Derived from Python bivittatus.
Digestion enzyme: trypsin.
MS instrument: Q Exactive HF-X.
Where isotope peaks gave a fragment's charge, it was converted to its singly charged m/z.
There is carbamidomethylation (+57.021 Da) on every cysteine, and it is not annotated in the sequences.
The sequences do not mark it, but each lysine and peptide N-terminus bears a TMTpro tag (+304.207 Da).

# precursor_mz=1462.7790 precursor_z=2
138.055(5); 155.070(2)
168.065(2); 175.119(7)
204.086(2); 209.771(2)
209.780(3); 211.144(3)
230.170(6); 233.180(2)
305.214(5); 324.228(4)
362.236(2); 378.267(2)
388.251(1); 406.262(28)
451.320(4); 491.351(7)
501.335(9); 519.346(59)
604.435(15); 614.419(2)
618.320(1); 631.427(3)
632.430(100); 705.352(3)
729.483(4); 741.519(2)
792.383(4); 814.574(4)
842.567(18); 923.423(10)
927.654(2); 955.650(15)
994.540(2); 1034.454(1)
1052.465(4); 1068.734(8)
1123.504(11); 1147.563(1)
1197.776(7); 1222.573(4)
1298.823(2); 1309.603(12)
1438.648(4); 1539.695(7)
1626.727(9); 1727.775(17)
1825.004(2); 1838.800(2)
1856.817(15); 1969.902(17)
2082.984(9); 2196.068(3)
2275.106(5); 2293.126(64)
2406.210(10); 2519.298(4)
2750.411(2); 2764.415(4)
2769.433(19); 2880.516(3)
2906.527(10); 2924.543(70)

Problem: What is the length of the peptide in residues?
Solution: Residues: 24.

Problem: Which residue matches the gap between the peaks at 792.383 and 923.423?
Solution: Difference 131.040, in line with methionine (M) (residue mass 131.040).

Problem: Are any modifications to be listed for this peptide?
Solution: The answer is no.

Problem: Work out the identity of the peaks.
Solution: {"y1": 175.119, "y5": 618.320, "y6": 705.352, "y7": 792.383, "y8": 923.423, "y9": 1052.465, "y10": 1123.504, "y11": 1222.573, "y12": 1309.603, "y13": 1438.648, "y14": 1539.695, "y15": 1626.727, "y16": 1727.775, "y17": 1856.817, "y18": 1969.902, "y19": 2082.984, "y20": 2196.068, "y21": 2293.126, "y22": 2406.210, "y23": 2519.298, "b1": 406.262, "b2": 519.346, "b3": 632.430, "b4": 729.483, "b5": 842.567, "b6": 955.650, "b7": 1068.734, "b8": 1197.776, "b9": 1298.823, "b23": 2750.411, "y9-18": 1034.454, "y17-18": 1838.800, "y21-18": 2275.106, "b2-18": 501.335, "b3-18": 614.419, "a1": 378.267, "a2": 491.351, "a3": 604.435, "a5": 814.574, "a6": 927.654, "precursor": 2924.543, "int LP": 211.144, "int LLP": 324.228, "whole tag": 305.214}

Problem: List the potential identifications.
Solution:
- TLLPLLLETSTESVAEMSSNSLER: confident